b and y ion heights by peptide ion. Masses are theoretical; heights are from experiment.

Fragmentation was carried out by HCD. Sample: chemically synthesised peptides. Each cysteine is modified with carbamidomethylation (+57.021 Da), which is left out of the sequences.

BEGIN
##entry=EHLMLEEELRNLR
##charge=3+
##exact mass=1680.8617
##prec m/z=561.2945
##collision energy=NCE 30
175.119 30 = y1
267.109 240 = b2
336.219 80 = y5^2
380.193 100 = b3
400.741 30 = y6^2
465.262 70 = y7^2
529.783 110 = y8^2
586.325 260 = y9^2
651.845 669 = y10^2
708.387 999 = y11^2
END

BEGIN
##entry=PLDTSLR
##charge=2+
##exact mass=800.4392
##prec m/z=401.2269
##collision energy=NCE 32
175.119 210 = y1
211.144 100 = b2
288.203 30 = y2
326.171 70 = b3
375.235 50 = y3
476.283 500 = y4
591.310 999 = y5
704.394 779 = y6
END

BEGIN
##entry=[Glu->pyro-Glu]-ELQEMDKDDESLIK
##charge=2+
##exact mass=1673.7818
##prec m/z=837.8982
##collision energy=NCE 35
147.113 639 = y1
225.123 200 = b2
260.197 460 = y2
353.182 999 = b3
373.281 60 = y3
410.208 20 = y7^2
460.313 190 = y4
474.256 30 = y8^2
482.225 539 = b4
589.356 120 = y5
597.290 70 = y10^2
613.265 60 = b5
661.811 70 = y11^2
704.383 120 = y6
725.840 30 = y12^2
728.292 50 = b6
819.409 180 = y7
947.504 150 = y8
971.414 110 = b8
1062.531 270 = y9
1086.441 200 = b9
1193.572 150 = y10
1215.483 120 = b10
1302.515 90 = b11
1322.614 100 = y11
1415.599 30 = b12
END